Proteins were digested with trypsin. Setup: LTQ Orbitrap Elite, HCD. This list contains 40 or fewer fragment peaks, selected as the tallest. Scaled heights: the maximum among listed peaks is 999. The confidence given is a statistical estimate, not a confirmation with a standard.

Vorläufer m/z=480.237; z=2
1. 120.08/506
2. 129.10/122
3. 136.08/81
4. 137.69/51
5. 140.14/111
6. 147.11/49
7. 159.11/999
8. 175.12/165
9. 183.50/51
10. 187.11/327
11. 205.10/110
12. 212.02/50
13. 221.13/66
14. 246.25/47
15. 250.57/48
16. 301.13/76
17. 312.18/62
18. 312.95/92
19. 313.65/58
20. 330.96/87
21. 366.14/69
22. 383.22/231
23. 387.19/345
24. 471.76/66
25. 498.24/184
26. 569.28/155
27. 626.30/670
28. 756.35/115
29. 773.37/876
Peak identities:
175.12: y1
312.18: y2
383.22: y3
498.24: y4
569.28: y5
626.30: y6
313.65: y6²⁺
773.37: y7
387.19: y7²⁺
187.11: b2
756.35: y7-NH3
159.11: a2
205.10: FG internal
120.08: immonium F
Plausible peptides: {"SVFGADAHR": "confident, 99%"}
Modifications: none
Formula: C41H62N14O13
Share of listed intensity explained: 82%
Measured neutral mass: 958.459 Da